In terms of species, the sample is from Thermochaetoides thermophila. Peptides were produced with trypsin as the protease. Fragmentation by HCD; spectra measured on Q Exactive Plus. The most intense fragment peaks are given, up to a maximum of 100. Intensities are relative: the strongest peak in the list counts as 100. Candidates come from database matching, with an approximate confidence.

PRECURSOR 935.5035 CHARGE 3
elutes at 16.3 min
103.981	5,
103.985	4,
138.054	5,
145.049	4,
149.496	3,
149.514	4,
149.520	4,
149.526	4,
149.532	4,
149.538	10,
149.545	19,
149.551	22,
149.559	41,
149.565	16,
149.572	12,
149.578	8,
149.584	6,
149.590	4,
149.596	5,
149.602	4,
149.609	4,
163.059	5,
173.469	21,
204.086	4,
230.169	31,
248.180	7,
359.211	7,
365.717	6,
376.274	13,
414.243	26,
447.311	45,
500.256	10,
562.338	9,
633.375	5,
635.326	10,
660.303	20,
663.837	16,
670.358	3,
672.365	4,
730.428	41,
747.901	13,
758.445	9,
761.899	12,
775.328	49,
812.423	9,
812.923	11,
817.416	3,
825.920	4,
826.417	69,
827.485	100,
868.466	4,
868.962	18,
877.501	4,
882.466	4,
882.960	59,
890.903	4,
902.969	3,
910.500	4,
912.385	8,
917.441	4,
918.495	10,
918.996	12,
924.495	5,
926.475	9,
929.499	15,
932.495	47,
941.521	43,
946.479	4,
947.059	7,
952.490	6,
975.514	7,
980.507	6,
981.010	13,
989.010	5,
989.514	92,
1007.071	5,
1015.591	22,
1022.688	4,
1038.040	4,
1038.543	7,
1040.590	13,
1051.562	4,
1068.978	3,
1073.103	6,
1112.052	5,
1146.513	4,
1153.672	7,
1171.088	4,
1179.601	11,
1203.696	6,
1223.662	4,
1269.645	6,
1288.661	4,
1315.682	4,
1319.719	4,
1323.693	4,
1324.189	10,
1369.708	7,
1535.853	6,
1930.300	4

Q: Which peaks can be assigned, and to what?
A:
376.274	y1
447.311	y2
562.338	y3
633.375	y4
730.428	y5
365.717	y5(2+)
827.485	y6
414.243	y6(2+)
941.521	y7
1040.590	y8
1153.672	y9
1535.853	y13
947.059	y14(2+)
1015.591	y15(2+)
1073.103	y16(2+)
359.211	b1
660.303	b4
775.328	b5
912.385	b6
1269.645	b7
635.326	b7(2+)
663.837	b8(2+)
761.899	b10(2+)
826.417	b11(2+)
882.960	b12(2+)
932.495	b13(2+)
989.514	b14(2+)
1038.040	b15(2+)
1179.601	b18(2+)
924.495	y7-17
1007.071	y15-17(2+)
817.416	b11-18(2+)
980.507	b14-18(2+)
1171.088	b18-17(2+)
929.499	p-18(3+)
230.169	whole tag
981.010	b14-18(2+) iso1
1038.543	b15(2+) iso1

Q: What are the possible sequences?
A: [TMT6plex]-EGEDDHK[TMT6plex]GPVELVNPPADAK[TMT6plex] - 0.99

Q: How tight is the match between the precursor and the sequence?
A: The computed m/z is 935.5060; the error is therefore -2.6 ppm.

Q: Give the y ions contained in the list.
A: y1, y2, y3, y4, y5, y6, y7, y8, y9, y13, y14, y15 and y16.